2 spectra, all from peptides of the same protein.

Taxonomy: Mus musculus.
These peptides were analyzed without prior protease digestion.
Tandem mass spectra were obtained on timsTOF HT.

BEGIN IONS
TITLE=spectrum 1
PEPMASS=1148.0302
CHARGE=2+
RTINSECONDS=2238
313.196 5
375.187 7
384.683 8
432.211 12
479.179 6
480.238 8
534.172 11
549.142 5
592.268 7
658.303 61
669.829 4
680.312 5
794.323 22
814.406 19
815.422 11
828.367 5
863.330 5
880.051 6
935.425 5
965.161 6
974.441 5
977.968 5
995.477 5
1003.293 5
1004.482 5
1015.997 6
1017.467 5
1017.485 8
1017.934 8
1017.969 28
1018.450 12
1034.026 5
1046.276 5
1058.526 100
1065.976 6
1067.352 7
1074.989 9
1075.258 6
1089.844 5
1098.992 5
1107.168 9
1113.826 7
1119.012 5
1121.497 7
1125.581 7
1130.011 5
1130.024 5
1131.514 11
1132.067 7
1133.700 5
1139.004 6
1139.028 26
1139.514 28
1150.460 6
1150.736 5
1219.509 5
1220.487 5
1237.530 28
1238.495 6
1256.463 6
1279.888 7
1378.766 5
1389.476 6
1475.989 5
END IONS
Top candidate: LFTDDSDSENLPFRPEGLDQ 99%
Marked peaks: 1058.53 y9, 658.30 y6, 1139.51 prec-NH3++, 1237.53 b11, 1139.03 prec-H2O++, 794.32 b7, 814.41 y7, 432.21 y4, 1074.99 b19++, 1017.49 b18++, 1017.93 y18++, 375.19 y3, 592.27 b5, 479.18 int(FTDD), 1065.98 b19-H2O++, 1219.51 b11-H2O, 1220.49 b11-NH3, 863.33 b8-H2O

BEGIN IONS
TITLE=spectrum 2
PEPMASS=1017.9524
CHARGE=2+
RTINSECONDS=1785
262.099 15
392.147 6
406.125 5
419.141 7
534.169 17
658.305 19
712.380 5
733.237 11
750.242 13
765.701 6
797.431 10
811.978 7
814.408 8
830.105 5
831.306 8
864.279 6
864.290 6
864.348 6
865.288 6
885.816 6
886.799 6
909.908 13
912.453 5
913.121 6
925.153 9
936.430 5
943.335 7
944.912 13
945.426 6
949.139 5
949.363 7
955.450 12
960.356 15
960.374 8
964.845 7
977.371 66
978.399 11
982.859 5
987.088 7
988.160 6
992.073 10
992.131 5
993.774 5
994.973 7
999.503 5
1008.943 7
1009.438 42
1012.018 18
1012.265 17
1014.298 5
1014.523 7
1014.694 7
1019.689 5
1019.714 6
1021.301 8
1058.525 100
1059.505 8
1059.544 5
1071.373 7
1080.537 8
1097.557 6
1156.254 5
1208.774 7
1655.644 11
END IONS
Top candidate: TDDSDSENLPFRPEGLDQ 99%
Marked peaks: 1058.53 y9, 977.37 b9, 1009.44 prec-NH3++, 658.31 y6, 534.17 b5, 262.10 y2, 944.91 b17++, 750.24 b7, 909.91 y16++, 814.41 y7, 1008.94 prec-H2O++, 419.14 b4, 865.29 b8 isotope, 864.29 b8

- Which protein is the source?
  Peptide YY (Pyy, Q9EPS2).

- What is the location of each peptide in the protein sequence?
  LFTDDSDSENLPFRPEGLDQ (78-97), TDDSDSENLPFRPEGLDQ (80-97).

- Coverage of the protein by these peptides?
  20 of 98 residues covered (20%).